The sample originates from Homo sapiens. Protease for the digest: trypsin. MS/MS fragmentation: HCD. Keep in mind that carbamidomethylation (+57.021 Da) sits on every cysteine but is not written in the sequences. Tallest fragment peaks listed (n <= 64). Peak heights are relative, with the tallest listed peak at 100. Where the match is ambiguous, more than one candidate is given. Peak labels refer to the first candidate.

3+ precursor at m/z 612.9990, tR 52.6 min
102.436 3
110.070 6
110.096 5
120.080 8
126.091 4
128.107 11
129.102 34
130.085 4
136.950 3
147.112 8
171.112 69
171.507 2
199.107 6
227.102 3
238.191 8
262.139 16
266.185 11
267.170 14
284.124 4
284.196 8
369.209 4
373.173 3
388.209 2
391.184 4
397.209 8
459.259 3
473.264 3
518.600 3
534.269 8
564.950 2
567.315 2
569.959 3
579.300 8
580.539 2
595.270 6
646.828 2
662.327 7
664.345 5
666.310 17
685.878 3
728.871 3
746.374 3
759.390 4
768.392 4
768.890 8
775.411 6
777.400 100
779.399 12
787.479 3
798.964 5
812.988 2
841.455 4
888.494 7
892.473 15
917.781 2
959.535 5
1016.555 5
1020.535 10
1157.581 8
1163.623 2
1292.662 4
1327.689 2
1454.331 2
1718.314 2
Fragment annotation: 110.070 [immonium H]; 120.080 [immonium F]; 128.107 [a1+]; 129.102 [y1-H2O+]; 130.085 [y1-NH3+]; 147.112 [y1+]; 171.112 [internal-GL]; 199.107 [internal-PE-CO]; 227.102 [internal-PE]; 262.139 [y2+]; 266.185 [b2-H2O+]; 267.170 [b2-NH3+]; 284.124 [internal-PEG]; 284.196 [b2+]; 373.173 [y3-H2O+]; 391.184 [y3+]; 397.209 [internal-PEGL]; 473.264 [b8++]; 518.600 [y14+++]; 534.269 [internal-PEGLH]; 567.315 [b5+]; 579.300 [y10++]; 595.270 [y5+]; 662.327 [internal-PEGLHQ]; 664.345 [y12++]; 666.310 [y6+]; 728.871 [y13++]; 768.392 [y14-H2O++]; 768.890 [y14-NH3++]; 777.400 [y14++]; 779.399 [y7+]; 841.455 [y15++]; 892.473 [y8+]; 1020.535 [y9+]; 1157.581 [y10+]; 1327.689 [y12+]
Interpretation: (ac)-LKPEGLHQLLAGFEDK - 0.99
Mods: acetylation on the N-terminus | Calculated mass: 1835.9781 Da | Error: -1.6 ppm | Matched intensity: 81% | Backbone bonds with an ion: 14 of 15 | Taxon: Homo sapiens | Precursor neutral mass: 1835.975 Da | Order not shown by the fragments: G12-F13